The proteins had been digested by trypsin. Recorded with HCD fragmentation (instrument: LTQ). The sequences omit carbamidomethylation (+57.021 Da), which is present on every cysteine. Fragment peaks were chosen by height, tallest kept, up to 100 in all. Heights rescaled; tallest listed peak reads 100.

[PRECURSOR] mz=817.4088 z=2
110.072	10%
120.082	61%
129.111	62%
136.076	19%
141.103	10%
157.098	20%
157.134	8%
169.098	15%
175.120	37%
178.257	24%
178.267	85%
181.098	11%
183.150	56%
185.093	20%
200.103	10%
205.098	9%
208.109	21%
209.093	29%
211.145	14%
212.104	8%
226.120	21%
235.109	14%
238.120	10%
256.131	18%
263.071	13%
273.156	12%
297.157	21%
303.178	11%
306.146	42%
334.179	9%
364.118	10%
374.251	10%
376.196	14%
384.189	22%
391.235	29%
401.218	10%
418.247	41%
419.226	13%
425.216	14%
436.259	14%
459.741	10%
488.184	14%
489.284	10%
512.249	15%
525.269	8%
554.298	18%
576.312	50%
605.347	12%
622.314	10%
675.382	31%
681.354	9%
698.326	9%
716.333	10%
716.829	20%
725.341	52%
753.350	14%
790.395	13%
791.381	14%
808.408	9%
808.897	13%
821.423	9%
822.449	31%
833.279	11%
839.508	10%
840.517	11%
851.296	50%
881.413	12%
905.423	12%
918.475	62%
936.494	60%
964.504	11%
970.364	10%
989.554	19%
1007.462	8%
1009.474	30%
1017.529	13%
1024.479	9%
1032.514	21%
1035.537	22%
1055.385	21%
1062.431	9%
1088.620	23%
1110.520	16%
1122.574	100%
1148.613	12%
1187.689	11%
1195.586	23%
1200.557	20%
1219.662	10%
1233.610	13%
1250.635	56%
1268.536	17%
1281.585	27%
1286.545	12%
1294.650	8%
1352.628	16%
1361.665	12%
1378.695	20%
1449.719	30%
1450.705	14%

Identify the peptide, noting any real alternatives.
SPAQQWNFVSLSNR - near certain

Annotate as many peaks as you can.
* 1122.57 = y9
* 918.48 = y8-H2O
* 120.08 = Imm-F
* 936.49 = y8
* 1250.64 = y10
* 725.34 = PAQQWN internal
* 576.31 = y5
* 175.12 = y1
* 675.38 = y6
* 822.45 = y7
* 1449.72 = y12
* 384.19 = b4
* 297.16 = PAQ internal
* 1378.70 = y11
* 157.10 = a2
* 185.09 = b2
* 256.13 = b3
* 512.25 = b5
* 425.22 = PAQQ internal
* 376.20 = y3
* 1233.61 = y10-NH3
* 808.90 = prec-NH3²⁺
* 1361.67 = y11-NH3
* 459.74 = y8-H2O²⁺
* 238.12 = b3-H2O
* 489.28 = y4
* 808.41 = prec-H2O²⁺
* 698.33 = b6
* 334.18 = FVS internal

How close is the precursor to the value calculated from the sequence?
Error +1.3 ppm vs. calculated m/z 817.4077.

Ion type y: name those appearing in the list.
y1, y3, y4, y5, y6, y7, y8, y9, y10, y11 and y12.